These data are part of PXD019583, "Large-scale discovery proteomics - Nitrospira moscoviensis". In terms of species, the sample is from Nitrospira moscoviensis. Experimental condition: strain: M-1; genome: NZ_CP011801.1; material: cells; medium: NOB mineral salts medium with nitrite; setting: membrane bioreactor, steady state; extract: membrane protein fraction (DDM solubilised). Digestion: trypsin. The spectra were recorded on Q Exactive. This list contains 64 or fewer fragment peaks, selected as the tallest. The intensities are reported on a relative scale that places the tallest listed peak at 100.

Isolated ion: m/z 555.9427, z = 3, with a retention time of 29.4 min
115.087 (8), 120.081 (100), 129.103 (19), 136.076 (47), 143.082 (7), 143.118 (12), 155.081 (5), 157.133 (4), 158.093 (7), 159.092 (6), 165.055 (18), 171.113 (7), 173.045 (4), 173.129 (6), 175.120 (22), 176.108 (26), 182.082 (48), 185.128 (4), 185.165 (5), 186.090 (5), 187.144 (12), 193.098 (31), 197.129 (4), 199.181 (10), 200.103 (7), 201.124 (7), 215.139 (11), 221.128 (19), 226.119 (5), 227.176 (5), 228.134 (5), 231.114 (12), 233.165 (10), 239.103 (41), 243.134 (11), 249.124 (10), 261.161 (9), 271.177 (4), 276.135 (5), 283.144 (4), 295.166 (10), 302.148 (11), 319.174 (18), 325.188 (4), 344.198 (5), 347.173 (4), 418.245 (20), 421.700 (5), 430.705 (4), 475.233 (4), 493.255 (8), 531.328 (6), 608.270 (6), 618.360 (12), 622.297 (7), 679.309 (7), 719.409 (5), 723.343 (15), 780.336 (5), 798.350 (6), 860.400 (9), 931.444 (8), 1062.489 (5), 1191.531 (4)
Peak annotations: 175.12 [y1 +R], 493.26 [y4 +GFN], 622.30 [y5 +E], 723.34 [y6 +T], 860.40 [y7 +H], 430.71 [y7^2+], 931.44 [y8 +A], 1062.49 [y9 +M], 1191.53 [y10 +E], 249.12 [b2 +FT], 158.09 [y1-NH3], 421.70 [y7-H2O^2+], 231.11 [b2-H2O], 344.20 [b3-H2O], 221.13 [a2], 120.08 [imm(F)]
Peptide call: FTLLEMAHTEGFNR
Estimated probability: 0.99
Modifications: none | Chemical formula: C74H112N20O22S | Mass error: +4.9 ppm | Explained intensity: 31% | Bonds covered: 9 of 13 | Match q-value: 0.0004 | Species: Nitrospira moscoviensis | Neutral mass: 1664.806 Da | Order not shown by the fragments: F1-T2, G11-N13